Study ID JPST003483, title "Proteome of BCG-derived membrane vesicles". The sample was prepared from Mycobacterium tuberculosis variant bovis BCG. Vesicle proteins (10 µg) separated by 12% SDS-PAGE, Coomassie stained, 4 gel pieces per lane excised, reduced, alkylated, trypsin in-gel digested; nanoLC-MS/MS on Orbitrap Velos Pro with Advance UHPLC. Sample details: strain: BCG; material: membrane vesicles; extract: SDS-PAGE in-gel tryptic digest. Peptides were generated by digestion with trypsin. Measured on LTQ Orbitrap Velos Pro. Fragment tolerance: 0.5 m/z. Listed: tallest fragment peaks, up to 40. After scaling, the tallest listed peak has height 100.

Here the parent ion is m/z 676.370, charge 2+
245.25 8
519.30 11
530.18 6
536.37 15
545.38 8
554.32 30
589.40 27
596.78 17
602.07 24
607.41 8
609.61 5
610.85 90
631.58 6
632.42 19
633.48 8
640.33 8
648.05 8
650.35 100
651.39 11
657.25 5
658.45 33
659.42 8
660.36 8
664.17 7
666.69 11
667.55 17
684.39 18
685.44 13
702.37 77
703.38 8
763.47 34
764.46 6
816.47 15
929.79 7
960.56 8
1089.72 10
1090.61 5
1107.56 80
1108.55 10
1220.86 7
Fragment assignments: 245.25 is y2 +IL, 536.37 is y5 +SGF, 650.35 is y6 +N, 763.47 is y7 +I, 589.40 is b5, 702.37 is b6 +I, 816.47 is b7 +N, 960.56 is b9 +SG, 1107.56 is b10 +F, 1220.86 is b11 +I, 519.30 is y5-NH3, 632.42 is y6-H2O, 684.39 is b6-H2O, 1089.72 is b10-H2O, 667.55 is prec-H2O(2+), 633.48 is y6-H2O iso1, 651.39 is y6 iso1, 703.38 is b6 iso1, 764.46 is y7 iso1, 1108.55 is b10 iso1
Interpretation: M[+15.9949]LTNLINSGFIL (prob. 99%)
Modified residues: oxidation on M1; Chemical formula: C61H102N14O18S; Intensity explained: 62%; Cleavages seen: 6 of 11; Protein's organism: Mycobacterium tuberculosis; Measured neutral mass: 1350.725 Da